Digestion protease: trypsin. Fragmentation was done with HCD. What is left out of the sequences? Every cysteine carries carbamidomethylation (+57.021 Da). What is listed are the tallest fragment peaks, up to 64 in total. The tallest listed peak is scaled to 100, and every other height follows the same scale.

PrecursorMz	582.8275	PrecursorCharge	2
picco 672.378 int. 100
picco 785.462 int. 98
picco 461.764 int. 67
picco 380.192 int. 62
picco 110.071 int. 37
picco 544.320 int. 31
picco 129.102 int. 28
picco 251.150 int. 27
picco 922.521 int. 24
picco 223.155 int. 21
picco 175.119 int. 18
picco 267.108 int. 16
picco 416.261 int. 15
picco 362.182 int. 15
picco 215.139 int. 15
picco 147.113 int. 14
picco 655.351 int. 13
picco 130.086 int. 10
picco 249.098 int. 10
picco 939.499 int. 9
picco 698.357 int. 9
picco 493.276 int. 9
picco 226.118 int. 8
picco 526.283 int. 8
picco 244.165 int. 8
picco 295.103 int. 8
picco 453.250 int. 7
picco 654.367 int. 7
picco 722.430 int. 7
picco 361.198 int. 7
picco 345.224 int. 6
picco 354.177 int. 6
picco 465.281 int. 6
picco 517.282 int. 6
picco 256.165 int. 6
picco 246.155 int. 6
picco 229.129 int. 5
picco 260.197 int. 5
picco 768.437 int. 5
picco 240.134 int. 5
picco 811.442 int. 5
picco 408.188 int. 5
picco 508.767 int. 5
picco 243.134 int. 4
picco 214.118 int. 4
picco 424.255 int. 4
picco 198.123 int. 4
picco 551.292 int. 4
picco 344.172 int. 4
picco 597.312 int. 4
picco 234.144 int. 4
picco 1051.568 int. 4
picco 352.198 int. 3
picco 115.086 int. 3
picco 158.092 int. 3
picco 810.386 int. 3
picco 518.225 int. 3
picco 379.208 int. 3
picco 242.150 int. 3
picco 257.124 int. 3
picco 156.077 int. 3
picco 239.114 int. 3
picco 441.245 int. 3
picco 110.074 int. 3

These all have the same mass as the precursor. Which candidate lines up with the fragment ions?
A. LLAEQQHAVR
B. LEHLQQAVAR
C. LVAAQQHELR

Answer: B

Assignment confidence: very high, 99%
Peak assignments: imm(H) (110.071), y1-NH3 (158.092), y1 (175.119), a2 (215.139), int HL-CO (223.155), y2-NH3 (229.129), int EH-CO (239.114), int LQ (242.150), b2 (243.134), y2 (246.155), int EH-H2O (249.098), int HL (251.150), int QQ (257.124), int EH (267.108), y3 (345.224), a3 (352.198), b3-H2O (362.182), int HLQ (379.208), b3 (380.192), y4 (416.261), int LQQA (441.245), y8-NH3++ (453.250), y8++ (461.764), a4 (465.281), b4 (493.276), y9-H2O++ (517.282), y9++ (526.283), y5 (544.320), y6-NH3 (655.351), y6 (672.378), y7-NH3 (768.437), y7 (785.462), y8 (922.521), y9 (1051.568)